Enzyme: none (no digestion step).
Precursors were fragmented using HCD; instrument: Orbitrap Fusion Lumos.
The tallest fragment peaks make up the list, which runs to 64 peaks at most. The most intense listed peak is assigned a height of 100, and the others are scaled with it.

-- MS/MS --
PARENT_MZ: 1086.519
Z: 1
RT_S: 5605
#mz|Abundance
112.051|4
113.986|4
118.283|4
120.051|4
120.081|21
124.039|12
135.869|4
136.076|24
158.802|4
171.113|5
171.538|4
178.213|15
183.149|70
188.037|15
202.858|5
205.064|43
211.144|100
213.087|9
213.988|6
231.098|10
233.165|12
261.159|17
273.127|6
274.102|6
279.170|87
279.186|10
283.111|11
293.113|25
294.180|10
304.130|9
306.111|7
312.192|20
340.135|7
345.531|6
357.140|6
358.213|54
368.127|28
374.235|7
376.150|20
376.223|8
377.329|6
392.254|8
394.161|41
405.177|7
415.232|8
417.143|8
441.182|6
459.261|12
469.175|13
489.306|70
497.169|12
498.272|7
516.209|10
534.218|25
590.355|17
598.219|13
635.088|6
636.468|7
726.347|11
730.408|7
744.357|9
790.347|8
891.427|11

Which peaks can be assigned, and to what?
| m/z | ion |
|---|---|
| 279.170 | y2 +FL |
| 392.254 | y3 +L |
| 489.306 | y4 +P |
| 590.355 | y5 +T |
| 205.064 | b2 +GM(ox) |
| 368.127 | b3 +Y |
| 497.169 | b4 +E |
| 598.219 | b5 +T |
| 261.159 | y2-H2O |
| 304.130 | b3-CH4SO |
| 534.218 | b5-CH4SO |
| 744.357 | b7-CH4SO |
| 790.347 | b7-H2O |
| 891.427 | b8-CH4SO |
| 340.135 | a3 |
| 469.175 | a4 |
| 294.180 | int TPL-H2O |
| 312.192 | int TPL |
| 358.213 | int PLF |
| 376.150 | int YET-H2O |
| 394.161 | int YET |
| 459.261 | int TPLF |
| 120.081 | immonium F |
| 136.076 | immonium Y |

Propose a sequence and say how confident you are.
GM(ox)YETPLFL
Confidence: confident, 99%

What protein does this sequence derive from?
Nucleoprotein TPR (TPR, P12270), residues 2192 to 2200.